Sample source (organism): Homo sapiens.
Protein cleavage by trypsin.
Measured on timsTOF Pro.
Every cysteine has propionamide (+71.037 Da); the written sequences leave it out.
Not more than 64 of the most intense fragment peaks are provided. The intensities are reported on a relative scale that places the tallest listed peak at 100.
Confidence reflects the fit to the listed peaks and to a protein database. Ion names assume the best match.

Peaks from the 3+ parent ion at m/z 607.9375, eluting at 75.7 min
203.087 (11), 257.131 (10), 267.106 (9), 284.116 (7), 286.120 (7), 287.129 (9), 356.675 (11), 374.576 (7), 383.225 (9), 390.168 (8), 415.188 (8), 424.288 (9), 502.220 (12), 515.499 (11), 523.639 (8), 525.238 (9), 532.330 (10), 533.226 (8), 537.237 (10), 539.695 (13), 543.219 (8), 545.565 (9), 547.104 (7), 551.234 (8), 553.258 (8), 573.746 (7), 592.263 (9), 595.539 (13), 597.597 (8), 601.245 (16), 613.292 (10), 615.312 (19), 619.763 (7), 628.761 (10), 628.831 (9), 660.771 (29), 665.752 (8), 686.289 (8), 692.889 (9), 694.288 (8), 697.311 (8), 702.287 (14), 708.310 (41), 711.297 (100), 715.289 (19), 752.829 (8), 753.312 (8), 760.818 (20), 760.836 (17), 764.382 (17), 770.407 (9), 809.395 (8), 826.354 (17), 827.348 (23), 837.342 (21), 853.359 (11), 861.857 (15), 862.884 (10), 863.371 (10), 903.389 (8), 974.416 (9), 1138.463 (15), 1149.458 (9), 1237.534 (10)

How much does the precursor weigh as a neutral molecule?
1820.791 Da, found by subtracting 1.00728 from the m/z and multiplying the difference by 3.

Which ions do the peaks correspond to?
267.106 (y2-H2O); 543.219 (y4-H2O); 551.234 (y13+++); 601.245 (y9-H2O++); 660.771 (y10++); 702.287 (y11-H2O++); 708.310 (y5); 711.297 (y11++); 760.836 (y12++); 826.354 (y13++); 837.342 (y6); 861.857 (y14++); 974.416 (y7)

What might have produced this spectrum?
* VAMVTTACHEFFEHE, probability 99%